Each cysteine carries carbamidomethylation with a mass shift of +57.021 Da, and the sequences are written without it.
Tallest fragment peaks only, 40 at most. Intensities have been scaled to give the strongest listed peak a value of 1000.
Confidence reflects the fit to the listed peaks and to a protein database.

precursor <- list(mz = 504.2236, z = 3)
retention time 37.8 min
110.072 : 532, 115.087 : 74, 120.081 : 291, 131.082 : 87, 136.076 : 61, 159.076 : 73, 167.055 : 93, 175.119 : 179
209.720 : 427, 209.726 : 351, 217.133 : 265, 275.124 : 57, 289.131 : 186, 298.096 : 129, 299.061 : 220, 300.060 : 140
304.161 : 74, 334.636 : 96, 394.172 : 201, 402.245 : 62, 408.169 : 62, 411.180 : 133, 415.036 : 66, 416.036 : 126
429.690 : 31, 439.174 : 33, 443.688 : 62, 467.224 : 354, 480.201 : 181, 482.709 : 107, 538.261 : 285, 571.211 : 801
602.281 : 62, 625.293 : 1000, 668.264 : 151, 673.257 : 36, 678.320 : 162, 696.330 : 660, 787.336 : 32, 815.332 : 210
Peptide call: CHLCPFASAYER [very high]
Modified residues: only the fixed ones
Molecular formula: C65H95N19O19S2
Calculated mass: 1509.6493 Da
Precursor mass error: -0.2 ppm
Share of listed intensity explained: 67%
Backbone bonds with an ion: 10 of 11
Organism: Homo sapiens
Neutral mass: 1509.649 Da
Residues whose order the peaks leave open: C1-H2
Assigned peaks:
- y1, 175.119
- y2, 304.161
- y3, 467.224
- y4, 538.261
- y5, 625.293
- y6, 696.330
- b2, 298.096
- b3, 411.180
- b4, 571.211
- b5, 668.264
- b5^2, 334.636
- b6, 815.332
- b6^2, 408.169
- b7^2, 443.688
- y6-H2O, 678.320
- a6, 787.336
- int. AS-CO, 131.082
- int. AS, 159.076
- imm H, 110.072
- imm F, 120.081
- imm Y, 136.076

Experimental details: Sample: Homo sapiens. Recorded for this sample: strain: U2OS; material: cells; extract: SUMO-modified peptides enriched; method: Q Exactive HF, fractionated; fraction: fraction 4. Digested with trypsin. Peptide fragmentation: HCD.